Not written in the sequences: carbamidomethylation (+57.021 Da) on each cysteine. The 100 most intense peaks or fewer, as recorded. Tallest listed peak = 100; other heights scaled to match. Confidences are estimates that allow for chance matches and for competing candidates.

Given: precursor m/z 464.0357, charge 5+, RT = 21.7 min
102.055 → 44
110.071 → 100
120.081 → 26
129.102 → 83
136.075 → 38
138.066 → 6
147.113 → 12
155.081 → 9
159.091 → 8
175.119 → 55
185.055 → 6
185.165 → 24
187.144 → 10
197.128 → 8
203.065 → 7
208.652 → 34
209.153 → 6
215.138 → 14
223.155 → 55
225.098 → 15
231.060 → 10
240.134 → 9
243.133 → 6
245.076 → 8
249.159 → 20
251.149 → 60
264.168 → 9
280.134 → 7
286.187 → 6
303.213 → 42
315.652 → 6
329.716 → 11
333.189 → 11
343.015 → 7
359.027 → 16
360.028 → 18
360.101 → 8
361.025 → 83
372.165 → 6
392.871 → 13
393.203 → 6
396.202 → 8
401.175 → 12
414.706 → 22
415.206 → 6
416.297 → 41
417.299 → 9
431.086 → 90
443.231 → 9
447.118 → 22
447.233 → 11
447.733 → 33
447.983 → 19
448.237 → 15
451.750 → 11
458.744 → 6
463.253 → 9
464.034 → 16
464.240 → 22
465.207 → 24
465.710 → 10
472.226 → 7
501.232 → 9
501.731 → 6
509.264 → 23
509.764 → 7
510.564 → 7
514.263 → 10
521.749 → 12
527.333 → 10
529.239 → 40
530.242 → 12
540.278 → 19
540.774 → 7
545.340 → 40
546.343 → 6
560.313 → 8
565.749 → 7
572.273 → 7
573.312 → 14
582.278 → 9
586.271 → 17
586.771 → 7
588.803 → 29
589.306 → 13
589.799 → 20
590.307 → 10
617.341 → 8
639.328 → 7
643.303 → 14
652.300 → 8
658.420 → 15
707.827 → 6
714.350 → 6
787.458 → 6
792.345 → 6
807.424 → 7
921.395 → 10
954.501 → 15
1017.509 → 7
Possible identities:
1. HLYDERDLEKDDELELKR, probability 0.99
Modified residues: none | Precursor error: +1.2 ppm | Cleavages seen: 12 of 17 | Species: Homo sapiens | Residues the ladder does not order: H1-L2, Y3-D4, E5-L8
Peak identities:
- 102.06: immonium E
- 110.07: immonium H
- 136.08: immonium Y
- 175.12: y(1)
- 203.07: DD-CO internal
- 208.65: y(3)^2
- 209.15: y(3)^2 iso1
- 215.14: LE-CO internal
- 223.16: a(2)
- 231.06: DD internal
- 243.13: LE internal
- 245.08: DE internal
- 251.15: b(2)
- 264.17: y(4)-H2O^2
- 286.19: y(2)-NH3
- 303.21: y(2)
- 329.72: y(5)^2
- 360.10: DDE internal
- 396.20: b(3)-H2O
- 401.18: DER internal
- 416.30: y(3)
- 417.30: y(3) iso1
- 443.23: y(7)-NH3^2
- 451.75: y(7)^2
- 464.03: precursor^5
- 472.23: b(11)^3
- 509.26: y(8)^2
- 509.76: y(8)^2 iso1
- 510.56: b(12)^3
- 514.26: ERDL internal
- 521.75: b(8)^2
- 527.33: y(4)-H2O
- 529.24: b(4)
- 530.24: b(4) iso1
- 545.34: y(4)
- 546.34: y(4) iso1
- 573.31: y(9)^2
- 586.27: b(9)^2
- 586.77: b(9)^2 iso1
- 658.42: y(5)
- 707.83: b(11)^2
- 787.46: y(6)
- 1017.51: y(8)

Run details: Sampled organism(s): Homo sapiens. Conditions of this sample: material: ejaculated spermatozoa. The enzyme used for digestion was trypsin. Spectra were acquired by HCD fragmentation.